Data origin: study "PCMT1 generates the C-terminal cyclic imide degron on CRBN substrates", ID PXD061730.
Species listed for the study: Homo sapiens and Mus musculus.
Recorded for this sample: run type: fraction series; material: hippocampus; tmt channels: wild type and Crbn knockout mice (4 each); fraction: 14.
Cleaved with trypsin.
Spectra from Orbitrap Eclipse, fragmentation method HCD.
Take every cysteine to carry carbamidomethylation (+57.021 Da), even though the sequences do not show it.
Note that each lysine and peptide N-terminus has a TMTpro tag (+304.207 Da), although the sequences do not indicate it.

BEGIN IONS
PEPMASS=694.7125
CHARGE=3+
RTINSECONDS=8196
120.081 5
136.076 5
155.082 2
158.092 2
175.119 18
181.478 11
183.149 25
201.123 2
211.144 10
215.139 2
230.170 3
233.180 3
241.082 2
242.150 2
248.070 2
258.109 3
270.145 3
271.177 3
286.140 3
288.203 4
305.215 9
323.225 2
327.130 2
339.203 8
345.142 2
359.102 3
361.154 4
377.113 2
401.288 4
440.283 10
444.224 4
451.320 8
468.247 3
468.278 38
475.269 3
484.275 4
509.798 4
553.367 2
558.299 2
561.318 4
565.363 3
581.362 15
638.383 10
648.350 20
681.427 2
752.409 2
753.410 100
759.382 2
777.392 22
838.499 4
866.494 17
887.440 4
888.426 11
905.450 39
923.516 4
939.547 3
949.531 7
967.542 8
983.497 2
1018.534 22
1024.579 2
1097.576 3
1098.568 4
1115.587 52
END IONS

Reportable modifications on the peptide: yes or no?
Nope.

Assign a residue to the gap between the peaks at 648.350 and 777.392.
The gap comes to 129.042. The residue that fits is glutamate (E), residue mass 129.043.

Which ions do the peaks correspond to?
175.12 → y1
288.20 → y2
401.29 → y3
561.32 → y4
648.35 → y5
777.39 → y6
905.45 → y7
1018.53 → y8
1115.59 → y9
558.30 → y9 2+
468.28 → b1
581.36 → b2
638.38 → b3
753.41 → b4
866.49 → b5
967.54 → b6
158.09 → y1-NH3
271.18 → y2-NH3
759.38 → y6-H2O
887.44 → y7-H2O
888.43 → y7-NH3
444.22 → y7-H2O 2+
1097.58 → y9-H2O
1098.57 → y9-NH3
949.53 → b6-H2O
440.28 → a1
553.37 → a2
838.50 → a5
939.55 → a6
183.15 → PL-CO internal
211.14 → PL internal
215.14 → LT internal
242.15 → LQ internal
248.07 → SC internal
258.11 → QE internal
286.14 → LGD internal
327.13 → QES-H2O internal
339.20 → PLQ internal
345.14 → QES internal
359.10 → ESC-H2O internal
361.15 → SCL internal
377.11 → ESC internal
468.25 → PLQE internal
136.08 → immonium Y
305.22 → whole tag

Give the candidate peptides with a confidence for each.
YLGDLTPLQESCLIR (firm, 99%)